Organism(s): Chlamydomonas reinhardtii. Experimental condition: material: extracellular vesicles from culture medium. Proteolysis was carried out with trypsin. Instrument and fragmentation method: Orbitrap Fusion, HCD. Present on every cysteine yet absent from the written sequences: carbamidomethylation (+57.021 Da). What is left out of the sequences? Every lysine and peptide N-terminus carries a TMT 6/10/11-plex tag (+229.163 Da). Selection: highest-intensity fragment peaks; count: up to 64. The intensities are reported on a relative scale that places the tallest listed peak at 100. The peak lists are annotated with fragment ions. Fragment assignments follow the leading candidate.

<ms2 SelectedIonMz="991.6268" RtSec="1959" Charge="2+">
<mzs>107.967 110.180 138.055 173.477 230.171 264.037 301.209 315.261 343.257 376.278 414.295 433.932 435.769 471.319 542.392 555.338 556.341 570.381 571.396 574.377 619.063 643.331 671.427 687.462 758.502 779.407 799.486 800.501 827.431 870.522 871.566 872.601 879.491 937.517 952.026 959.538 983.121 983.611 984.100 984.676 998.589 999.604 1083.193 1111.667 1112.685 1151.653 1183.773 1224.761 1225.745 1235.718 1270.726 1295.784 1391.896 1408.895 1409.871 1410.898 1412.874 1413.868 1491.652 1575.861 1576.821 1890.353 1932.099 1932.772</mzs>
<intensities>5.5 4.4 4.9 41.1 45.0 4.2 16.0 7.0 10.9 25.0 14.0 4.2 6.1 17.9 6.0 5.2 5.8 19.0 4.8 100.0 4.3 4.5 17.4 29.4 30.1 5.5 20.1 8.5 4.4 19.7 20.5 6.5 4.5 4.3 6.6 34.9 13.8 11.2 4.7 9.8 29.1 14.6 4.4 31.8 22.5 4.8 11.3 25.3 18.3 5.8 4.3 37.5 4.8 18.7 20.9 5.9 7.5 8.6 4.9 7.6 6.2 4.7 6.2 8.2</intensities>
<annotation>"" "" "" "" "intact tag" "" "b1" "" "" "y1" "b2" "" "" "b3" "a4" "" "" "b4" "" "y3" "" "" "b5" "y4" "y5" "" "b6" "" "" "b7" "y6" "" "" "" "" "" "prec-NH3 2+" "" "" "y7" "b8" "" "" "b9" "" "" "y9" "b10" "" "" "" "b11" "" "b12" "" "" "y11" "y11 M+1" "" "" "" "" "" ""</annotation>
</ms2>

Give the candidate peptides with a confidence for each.
ALGVTQAQLLALPTK - high, 99%

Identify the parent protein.
FAS1 domain-containing protein (CHLRE_06g278170v5, A0A2K3DP33), residues 104 to 118.

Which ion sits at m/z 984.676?
m/z 984.676 is due to y7, that is, the last 7 residues (LLALPTK), charge 1+.

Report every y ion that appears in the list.
y1, y3, y4, y5, y6, y7, y9 and y11.

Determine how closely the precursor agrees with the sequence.
Against the calculated m/z of 991.6243, the error is +2.5 ppm.